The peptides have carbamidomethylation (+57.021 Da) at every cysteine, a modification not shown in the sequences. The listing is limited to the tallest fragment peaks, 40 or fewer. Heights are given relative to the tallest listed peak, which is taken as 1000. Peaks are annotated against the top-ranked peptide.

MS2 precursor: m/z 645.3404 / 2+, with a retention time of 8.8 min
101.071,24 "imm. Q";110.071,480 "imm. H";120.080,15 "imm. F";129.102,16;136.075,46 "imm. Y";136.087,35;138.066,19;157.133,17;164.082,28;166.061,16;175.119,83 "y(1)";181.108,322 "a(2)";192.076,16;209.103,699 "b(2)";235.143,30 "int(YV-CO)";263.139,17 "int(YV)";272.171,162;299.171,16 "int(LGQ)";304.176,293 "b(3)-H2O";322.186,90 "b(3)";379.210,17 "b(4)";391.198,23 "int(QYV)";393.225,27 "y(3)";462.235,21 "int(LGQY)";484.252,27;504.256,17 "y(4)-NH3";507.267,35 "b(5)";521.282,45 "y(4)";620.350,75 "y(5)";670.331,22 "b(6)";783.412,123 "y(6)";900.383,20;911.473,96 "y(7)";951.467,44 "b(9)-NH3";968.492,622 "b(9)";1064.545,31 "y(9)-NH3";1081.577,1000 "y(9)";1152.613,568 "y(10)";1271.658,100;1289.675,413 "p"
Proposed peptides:
- HALGQYVQAFR	99%
Modified residues: none
Elemental formula: C59H88N18O15
Calculated monoisotopic mass: 1288.6677 Da
Error: -1.1 ppm
Share of listed intensity explained: 92%
Bonds covered: 10 of 10
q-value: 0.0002
Measured neutral mass: 1288.666 Da
Stretches of unproven order: none

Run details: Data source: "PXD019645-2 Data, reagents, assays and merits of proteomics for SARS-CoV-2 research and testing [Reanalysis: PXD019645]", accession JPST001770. Peptides were produced with trypsin as the protease. Spectra were acquired on Orbitrap Fusion Lumos.